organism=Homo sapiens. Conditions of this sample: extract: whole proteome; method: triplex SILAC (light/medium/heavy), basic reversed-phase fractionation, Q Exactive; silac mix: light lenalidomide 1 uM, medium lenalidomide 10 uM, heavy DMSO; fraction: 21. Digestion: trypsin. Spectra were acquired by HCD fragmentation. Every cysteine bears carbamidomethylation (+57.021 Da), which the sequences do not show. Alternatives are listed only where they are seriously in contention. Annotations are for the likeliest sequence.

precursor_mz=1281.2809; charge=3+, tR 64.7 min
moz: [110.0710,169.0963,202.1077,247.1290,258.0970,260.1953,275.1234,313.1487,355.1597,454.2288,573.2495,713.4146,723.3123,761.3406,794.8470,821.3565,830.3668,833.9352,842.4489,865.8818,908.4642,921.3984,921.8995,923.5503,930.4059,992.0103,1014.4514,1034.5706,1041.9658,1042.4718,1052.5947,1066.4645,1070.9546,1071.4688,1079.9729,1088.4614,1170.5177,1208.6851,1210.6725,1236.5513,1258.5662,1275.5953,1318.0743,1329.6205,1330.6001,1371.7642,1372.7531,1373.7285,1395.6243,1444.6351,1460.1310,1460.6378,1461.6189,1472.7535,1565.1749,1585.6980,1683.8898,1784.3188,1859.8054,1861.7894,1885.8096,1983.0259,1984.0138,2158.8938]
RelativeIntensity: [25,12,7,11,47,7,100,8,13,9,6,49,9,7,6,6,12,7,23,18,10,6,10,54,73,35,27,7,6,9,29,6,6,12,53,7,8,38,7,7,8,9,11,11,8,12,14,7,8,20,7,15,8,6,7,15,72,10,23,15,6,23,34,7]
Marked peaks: 260.1953 = y(2) +LK; 713.4146 = y(6); 923.5503 = y(8) +PL; 1052.5947 = y(9) +E; 1208.6851 = y(11) +GV; 1683.8898 = y(15); 842.4489 = y(15)^2+; 1983.0259 = y(18) +PAM; 992.0103 = y(18)^2+; 275.1234 = b(2) +HH; 573.2495 = b(5) +PSN; 1088.4614 = b(9); 1258.5662 = b(11) +GL; 1329.6205 = b(12) +A; 1444.6351 = b(13) +N(+0.98); 794.8470 = b(15)^2+ +GS; 830.3668 = b(16)^2+ +A; 865.8818 = b(17)^2+ +A; 1859.8054 = b(18) +E; 930.4059 = b(18)^2+; 1014.4514 = b(20)^2+ +PA; 1079.9729 = b(21)^2+ +M; 1395.6243 = b(27)^2+; 1460.1310 = b(28)^2+ +E; 1034.5706 = y(9)-18; 833.9352 = y(15)-17^2+; 821.3565 = b(16)-18^2+; 921.3984 = b(18)-18^2+; 921.8995 = b(18)-17^2+; 1070.9546 = b(21)-18^2+; 1071.4688 = b(21)-17^2+; 247.1290 = a(2); 1275.5953 = prec-17^3+; 169.0963 = internal PA; 313.1487 = internal PNT; 355.1597 = internal PQE; 454.2288 = internal PQEV; 110.0710 = imm H; 1460.6378 = b(28)^2+ 13C; 1984.0138 = y(18) 13C
Proposed peptides:
1. HHPSNKEEEGLAN(+0.98)GSAAEPAMPNTYGVEPLPQEVLK, 99%
Modified residues: deamidation on N13
Molecular formula: C166H257N45O58S
Calculated mass: 3840.8265 Da
Error: -1.5 ppm
Backbone bonds with an ion: 17 of 35
Protein: DNA replication licensing factor MCM2 (MCM2, P49736)
Location: 686-721
Protein's organism: Homo sapiens